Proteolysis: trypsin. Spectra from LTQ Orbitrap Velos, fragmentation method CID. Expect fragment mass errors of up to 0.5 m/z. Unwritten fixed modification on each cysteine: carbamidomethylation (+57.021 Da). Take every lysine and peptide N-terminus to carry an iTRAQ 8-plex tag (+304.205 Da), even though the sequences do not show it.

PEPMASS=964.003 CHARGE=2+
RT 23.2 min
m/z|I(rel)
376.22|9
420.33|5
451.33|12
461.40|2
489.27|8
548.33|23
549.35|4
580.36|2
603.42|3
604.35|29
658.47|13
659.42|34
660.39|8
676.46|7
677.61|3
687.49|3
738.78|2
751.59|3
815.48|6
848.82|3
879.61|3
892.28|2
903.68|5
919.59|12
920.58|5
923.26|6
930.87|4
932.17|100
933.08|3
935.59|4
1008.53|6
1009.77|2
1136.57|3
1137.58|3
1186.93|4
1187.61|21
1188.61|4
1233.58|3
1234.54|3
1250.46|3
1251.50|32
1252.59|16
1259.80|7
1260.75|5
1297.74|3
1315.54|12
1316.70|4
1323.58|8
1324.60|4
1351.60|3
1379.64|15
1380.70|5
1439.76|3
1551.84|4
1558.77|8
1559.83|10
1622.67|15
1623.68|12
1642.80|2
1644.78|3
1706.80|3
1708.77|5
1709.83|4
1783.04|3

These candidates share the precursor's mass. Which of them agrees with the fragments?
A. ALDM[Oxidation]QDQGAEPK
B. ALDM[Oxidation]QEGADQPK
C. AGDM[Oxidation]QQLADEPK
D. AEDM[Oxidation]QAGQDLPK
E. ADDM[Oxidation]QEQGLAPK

Answer B: ALDM[Oxidation]QEGADQPK.

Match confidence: high, 99%
Annotated peaks: y3-NH3 (659.42); b9 (1251.50); b3 (604.35); y2 (548.33); b9 iso1 (1252.59); b10 (1379.64); y3-H2O (658.47); y1 (451.33); y6 (919.59); b1 (376.22); y3-NH3 iso1 (660.39); y9 (1323.58); b2 (489.27); y3 (676.46); b6 (1008.53); b10 iso1 (1380.70); y6 iso1 (920.58); y9 iso1 (1324.60); y11 (1551.84); y2 iso1 (549.35); b8 (1136.57); b9-H2O (1233.58); y3 iso1 (677.61); a10 (1351.60); a2 (461.40)